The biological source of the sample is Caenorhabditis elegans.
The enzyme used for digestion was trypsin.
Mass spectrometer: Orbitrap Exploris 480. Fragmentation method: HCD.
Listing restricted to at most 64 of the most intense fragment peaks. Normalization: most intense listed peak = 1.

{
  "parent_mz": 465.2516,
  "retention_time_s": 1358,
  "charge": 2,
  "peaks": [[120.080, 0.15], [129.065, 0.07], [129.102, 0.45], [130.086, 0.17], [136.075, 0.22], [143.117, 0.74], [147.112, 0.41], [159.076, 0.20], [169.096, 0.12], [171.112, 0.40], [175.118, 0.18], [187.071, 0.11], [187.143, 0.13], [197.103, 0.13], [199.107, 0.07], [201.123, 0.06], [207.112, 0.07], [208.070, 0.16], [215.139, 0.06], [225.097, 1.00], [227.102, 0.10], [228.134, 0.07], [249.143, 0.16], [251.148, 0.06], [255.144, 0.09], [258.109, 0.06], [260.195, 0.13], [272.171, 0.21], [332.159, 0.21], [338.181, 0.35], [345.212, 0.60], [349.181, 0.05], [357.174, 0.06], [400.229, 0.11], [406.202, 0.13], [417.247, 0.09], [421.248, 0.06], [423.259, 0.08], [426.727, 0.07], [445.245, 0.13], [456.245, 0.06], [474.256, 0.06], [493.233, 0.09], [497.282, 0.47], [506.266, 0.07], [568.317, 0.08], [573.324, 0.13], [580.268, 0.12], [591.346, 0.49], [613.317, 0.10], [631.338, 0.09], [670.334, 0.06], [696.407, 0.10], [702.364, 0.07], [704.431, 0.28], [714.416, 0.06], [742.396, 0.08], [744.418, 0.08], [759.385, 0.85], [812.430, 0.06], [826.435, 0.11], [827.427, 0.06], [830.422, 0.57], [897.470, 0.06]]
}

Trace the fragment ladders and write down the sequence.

Given a precursor m/z of 465.2516 and a charge of 2+, the neutral mass equals 928.489 Da.

y series read C-terminus first; origin at water plus a proton (19.018):
y1 147.112: +128.094 = K
y3 345.212: +198.100 = perhaps P + T (order unknown)
y4 474.256: +129.044 = E
y5 573.324: +99.068 = V
y6 702.364: +129.040 = E
y7 759.385: +57.021 = G
y8 830.422: +71.037 = A
Difference between MH+ and the last y ion: 99.07 = V

b series read N-terminus first; origin at a proton (1.007):
b2 171.112: +170.105 = perhaps A + V, or G + L/I (order unknown)
b3 228.134: +57.022 = G
b4 357.174: +129.040 = E
b5 456.245: +99.071 = V

From these steps alone: VAGEVE(198.100 Da)K.

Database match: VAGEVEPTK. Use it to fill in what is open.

198.100 Da is PT, whose residues add up to 198.100.
Calculated mass 928.487 Da; observed 928.489 Da.

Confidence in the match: firm, 99%
Fragment annotation: 129.102 y1-H2O+, 130.086 y1-NH3+, 143.117 a2+, 147.112 y1+, 171.112 b2+, 228.134 b3+, 258.109 int. AGE, 345.212 y3+, 357.174 b4+, 456.245 b5+, 474.256 y4+, 573.324 y5+, 702.364 y6+, 759.385 y7+, 830.422 y8+